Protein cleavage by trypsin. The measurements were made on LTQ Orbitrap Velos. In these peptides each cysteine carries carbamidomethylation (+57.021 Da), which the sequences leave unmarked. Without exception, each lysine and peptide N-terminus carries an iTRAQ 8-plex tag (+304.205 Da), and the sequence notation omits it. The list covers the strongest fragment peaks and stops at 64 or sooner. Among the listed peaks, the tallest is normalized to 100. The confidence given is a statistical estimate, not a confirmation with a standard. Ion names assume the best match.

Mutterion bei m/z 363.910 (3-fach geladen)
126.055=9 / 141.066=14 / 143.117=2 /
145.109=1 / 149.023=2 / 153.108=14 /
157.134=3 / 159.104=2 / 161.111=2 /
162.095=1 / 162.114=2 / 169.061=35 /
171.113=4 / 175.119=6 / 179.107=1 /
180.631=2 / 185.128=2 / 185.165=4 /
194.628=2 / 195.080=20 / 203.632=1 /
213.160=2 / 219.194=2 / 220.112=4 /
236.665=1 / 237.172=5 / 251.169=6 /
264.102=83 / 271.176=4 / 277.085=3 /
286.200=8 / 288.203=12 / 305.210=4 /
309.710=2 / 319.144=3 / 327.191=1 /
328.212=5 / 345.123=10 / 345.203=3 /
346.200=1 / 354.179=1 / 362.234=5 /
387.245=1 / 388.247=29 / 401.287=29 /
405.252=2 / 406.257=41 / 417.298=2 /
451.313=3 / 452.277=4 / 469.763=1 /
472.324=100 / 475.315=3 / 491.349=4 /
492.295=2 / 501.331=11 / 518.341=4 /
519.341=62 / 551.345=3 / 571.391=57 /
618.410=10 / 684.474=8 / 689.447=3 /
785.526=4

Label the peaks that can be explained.
175.119 is y1 +R, 288.203 is y2 +L, 401.287 is y3 +I, 472.324 is y4 +A, 236.665 is y4++, 571.391 is y5 +V, 286.200 is y5++, 684.474 is y6 +I, 406.257 is b1 +T, 519.341 is b2 +I, 618.410 is b3 +V, 689.447 is b4 +A, 271.176 is y2-NH3, 501.331 is b2-H2O, 491.349 is a2, 143.117 is VA-CO internal, 157.134 is AI-CO internal, 171.113 is VA internal, 185.128 is AI internal, 185.165 is IV-CO internal, 213.160 is IV internal, 305.210 is tag ion

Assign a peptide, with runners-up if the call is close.
TIVAILR (confidence 90%)

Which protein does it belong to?
isoleucine--tRNA ligase (PTTT1_LOCUS22731, A0A8J9X4S7), residues 841 to 847.